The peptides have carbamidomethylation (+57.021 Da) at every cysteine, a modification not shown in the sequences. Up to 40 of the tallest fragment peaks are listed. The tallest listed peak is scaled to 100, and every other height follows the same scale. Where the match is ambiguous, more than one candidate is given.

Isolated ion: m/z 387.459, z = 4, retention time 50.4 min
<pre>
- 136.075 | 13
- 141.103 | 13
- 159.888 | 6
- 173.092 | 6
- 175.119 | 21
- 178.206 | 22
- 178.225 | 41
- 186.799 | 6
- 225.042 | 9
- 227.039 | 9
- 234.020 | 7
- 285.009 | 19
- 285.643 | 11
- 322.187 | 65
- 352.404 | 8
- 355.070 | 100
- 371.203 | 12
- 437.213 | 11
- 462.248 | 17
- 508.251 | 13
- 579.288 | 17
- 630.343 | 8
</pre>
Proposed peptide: LQHYAK(+114.04)IAADFR 90%
Mods: a diglycine remnant of ubiquitin on K6
Elemental formula: C70H107N21O19
Calculated mass: 1545.8052 Da
Matched intensity: 33%
Bond coverage: 5 of 11
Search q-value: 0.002
Protein match: Heat shock protein 105 kDa (HSPH1, Q92598)
Protein positions: 723-734
Residues the ladder does not order: L1-I7
Peak labels: 175.119 y1, 322.187 y2, 437.213 y3, 508.251 y4, 579.288 y5, 136.075 imm(Y)

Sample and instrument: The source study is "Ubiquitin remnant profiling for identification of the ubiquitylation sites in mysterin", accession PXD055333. The sample originates from Homo sapiens. Proteolysis: trypsin. For these measurements the instrument was Orbitrap Fusion Lumos and fragmentation was done by HCD.